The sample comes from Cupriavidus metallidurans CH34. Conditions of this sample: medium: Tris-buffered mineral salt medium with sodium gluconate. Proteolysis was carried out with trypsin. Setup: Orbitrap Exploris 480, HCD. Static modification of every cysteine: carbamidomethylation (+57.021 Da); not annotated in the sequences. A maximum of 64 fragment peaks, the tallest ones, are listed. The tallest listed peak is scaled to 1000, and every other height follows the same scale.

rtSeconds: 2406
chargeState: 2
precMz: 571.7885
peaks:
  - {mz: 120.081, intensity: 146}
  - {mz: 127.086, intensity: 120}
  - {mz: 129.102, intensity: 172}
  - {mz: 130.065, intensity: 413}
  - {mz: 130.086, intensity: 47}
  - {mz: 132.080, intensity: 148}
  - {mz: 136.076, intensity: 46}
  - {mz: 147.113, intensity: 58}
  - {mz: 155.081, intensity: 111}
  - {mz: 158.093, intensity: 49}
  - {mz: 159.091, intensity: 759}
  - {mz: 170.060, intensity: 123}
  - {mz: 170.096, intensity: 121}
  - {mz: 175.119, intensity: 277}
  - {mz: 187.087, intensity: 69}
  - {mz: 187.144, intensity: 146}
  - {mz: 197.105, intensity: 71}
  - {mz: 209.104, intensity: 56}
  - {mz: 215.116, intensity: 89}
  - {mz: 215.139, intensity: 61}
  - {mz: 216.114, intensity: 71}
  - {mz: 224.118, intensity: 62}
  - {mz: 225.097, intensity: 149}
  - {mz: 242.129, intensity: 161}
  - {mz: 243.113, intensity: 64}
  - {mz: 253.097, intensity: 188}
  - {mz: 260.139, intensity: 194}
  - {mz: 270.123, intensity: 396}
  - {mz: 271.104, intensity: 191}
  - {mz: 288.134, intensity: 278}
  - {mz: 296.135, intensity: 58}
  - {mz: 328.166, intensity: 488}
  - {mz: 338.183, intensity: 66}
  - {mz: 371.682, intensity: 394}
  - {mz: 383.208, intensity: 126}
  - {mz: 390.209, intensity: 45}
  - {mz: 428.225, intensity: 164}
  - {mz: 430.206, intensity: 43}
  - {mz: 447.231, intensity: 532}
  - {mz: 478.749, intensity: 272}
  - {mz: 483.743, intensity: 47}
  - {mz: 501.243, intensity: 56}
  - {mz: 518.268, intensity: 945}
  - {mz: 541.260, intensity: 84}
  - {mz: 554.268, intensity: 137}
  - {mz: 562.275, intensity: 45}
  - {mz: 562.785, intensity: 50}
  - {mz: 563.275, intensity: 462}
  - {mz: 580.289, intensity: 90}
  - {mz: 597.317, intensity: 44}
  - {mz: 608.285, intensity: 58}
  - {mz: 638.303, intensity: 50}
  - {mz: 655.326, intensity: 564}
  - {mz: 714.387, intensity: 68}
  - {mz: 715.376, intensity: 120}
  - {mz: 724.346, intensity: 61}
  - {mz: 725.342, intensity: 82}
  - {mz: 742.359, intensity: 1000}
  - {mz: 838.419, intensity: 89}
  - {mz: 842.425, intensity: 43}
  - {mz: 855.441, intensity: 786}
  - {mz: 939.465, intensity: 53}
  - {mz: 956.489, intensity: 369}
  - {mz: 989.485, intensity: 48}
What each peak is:
y1 +R 175.119
y3 +TN 390.209
y4 +G 447.231
y5 +A 518.268
y6 +H 655.326
y6++ 328.166
y7 +S 742.359
y7++ 371.682
y8 +L 855.441
y8++ 428.225
y9 +T 956.489
y9++ 478.749
b2 +WT 288.134
y1-NH3 158.093
y4-NH3 430.206
y5-NH3 501.243
y6-NH3 638.303
y7-H2O 724.346
y8-NH3 838.419
y9-NH3 939.465
b2-H2O 270.123
b3-H2O 383.208
a2 260.139
p-H2O++ 562.785
p-NH3++ 563.275
TL-CO internal 187.144
SH-CO internal 197.105
HA internal 209.104
TL internal 215.139
SH internal 225.097
SHA internal 296.135
LSH internal 338.183
Imm-W 159.091
Potential peptides: {"WTLSHAGTNR": "99%"}
Modified residues: none
Molecular formula: C49H75N17O15
Monoisotopic mass: 1141.5629 Da
Precursor error: -0.4 ppm
Matched intensity: 74%
Cleavages seen: 8 of 9
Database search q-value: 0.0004
Taxon: Cupriavidus metallidurans